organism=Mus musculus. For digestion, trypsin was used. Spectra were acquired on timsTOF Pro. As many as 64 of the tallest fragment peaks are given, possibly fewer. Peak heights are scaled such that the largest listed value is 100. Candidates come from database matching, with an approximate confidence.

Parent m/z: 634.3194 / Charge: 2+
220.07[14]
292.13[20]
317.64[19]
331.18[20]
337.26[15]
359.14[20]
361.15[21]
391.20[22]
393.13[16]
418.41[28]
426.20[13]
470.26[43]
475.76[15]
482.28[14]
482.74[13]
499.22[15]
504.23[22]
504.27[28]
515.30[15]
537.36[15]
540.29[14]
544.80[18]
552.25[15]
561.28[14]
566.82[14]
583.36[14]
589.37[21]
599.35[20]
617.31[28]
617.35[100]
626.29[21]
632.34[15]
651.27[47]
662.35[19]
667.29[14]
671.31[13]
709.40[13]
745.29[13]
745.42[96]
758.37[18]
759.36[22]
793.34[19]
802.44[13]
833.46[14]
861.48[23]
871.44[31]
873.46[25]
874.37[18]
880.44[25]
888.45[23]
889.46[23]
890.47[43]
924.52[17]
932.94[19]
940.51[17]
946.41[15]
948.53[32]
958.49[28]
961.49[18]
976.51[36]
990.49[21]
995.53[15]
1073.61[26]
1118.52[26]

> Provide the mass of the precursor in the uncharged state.
1266.624 Da, found by subtracting 1.00728 from the m/z and multiplying the difference by 2.

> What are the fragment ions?
ion	m/z
y2 +C[+57.0215]I	292.13
y6	651.27
b4	504.27
b5 +L	617.35
b6 +Q	745.42
b7 +G	802.44
b8 +S	889.46
b9 +S	976.51
y3-H2O	361.15
b5-H2O	599.35
b8-H2O	871.44
b9-H2O	958.49
b10-H2O	1118.52
a5	589.37

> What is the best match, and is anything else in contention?
IKDFLQGSSC[+57.0215]I
Conf.: very high, 99%

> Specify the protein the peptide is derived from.
Desmoplakin (Dsp, E9Q557), residues 2262 to 2272.

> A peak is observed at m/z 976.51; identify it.
At m/z 976.51: b9, corresponding to the first 9 residues (IKDFLQGSS), charge 1+.

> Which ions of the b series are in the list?
b4, b5, b6, b7, b8 and b9.

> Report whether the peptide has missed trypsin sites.
Yes: after K2 (1 in all).